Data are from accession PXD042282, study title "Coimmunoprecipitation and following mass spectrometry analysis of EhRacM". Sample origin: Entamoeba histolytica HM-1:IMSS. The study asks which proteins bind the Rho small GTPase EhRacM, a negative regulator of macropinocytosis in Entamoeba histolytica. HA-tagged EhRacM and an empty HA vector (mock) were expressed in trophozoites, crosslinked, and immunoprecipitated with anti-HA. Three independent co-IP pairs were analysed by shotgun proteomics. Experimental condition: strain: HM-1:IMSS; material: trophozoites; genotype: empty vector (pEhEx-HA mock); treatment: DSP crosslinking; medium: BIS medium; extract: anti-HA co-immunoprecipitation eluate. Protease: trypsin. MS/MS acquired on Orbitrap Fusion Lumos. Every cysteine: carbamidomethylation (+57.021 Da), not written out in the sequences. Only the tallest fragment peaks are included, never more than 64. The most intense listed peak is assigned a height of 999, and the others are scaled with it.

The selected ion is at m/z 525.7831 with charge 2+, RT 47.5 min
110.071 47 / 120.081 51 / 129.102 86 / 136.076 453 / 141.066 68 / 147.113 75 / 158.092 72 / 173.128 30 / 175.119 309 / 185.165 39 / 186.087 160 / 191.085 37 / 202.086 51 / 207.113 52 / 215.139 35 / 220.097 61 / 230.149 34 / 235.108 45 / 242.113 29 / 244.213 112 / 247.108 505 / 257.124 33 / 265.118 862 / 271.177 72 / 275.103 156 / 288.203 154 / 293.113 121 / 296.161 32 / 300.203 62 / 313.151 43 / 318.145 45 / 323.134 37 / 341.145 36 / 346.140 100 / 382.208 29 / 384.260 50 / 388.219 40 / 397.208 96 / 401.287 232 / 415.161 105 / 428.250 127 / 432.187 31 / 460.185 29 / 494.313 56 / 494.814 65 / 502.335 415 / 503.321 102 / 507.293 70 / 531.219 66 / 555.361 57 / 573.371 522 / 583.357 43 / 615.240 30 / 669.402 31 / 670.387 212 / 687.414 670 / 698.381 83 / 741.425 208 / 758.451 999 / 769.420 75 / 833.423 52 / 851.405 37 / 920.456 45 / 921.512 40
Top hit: EYANATLLR - 99%
Mods: none
Calculated mass: 1049.5506 Da
Precursor error: +1.0 ppm
Share of listed intensity explained: 71%
Bonds covered: 8 of 8
Protein match: fructose-bisphosphate aldolase (EHI_098570, C4LXD7)
Precursor neutral mass: 1049.552 Da
Stretches of unproven order: none
Interpreted peaks:
110.071 47 (n/a) / 120.081 51 (n/a) / 129.102 86 (n/a) / 136.076 453 (imm(Y)) / 141.066 68 (n/a) / 147.113 75 (n/a) / 158.092 72 (y1-17) / 173.128 30 (n/a) / 175.119 309 (y1) / 185.165 39 (n/a) / 186.087 160 (AN internal) / 191.085 37 (n/a) / 202.086 51 (n/a) / 207.113 52 (YA-28 internal) / 215.139 35 (TL internal) / 220.097 61 (n/a) / 230.149 34 (n/a) / 235.108 45 (YA internal) / 242.113 29 (n/a) / 244.213 112 (n/a) / 247.108 505 (n/a) / 257.124 33 (ANA internal) / 265.118 862 (a2) / 271.177 72 (y2-17) / 275.103 156 (b2-18) / 288.203 154 (y2) / 293.113 121 (b2) / 296.161 32 (n/a) / 300.203 62 (n/a) / 313.151 43 (n/a) / 318.145 45 (n/a) / 323.134 37 (n/a) / 341.145 36 (n/a) / 346.140 100 (b3-18) / 382.208 29 (n/a) / 384.260 50 (y3-17) / 388.219 40 (n/a) / 397.208 96 (n/a) / 401.287 232 (y3) / 415.161 105 (n/a) / 428.250 127 (n/a) / 432.187 31 (n/a) / 460.185 29 (b4-18) / 494.313 56 (n/a) / 494.814 65 (n/a) / 502.335 415 (y4) / 503.321 102 (n/a) / 507.293 70 (n/a) / 531.219 66 (b5-18) / 555.361 57 (y5-18) / 573.371 522 (y5) / 583.357 43 (n/a) / 615.240 30 (n/a) / 669.402 31 (y6-18) / 670.387 212 (y6-17) / 687.414 670 (y6) / 698.381 83 (n/a) / 741.425 208 (y7-17) / 758.451 999 (y7) / 769.420 75 (n/a) / 833.423 52 (n/a) / 851.405 37 (n/a) / 920.456 45 (n/a) / 921.512 40 (y8)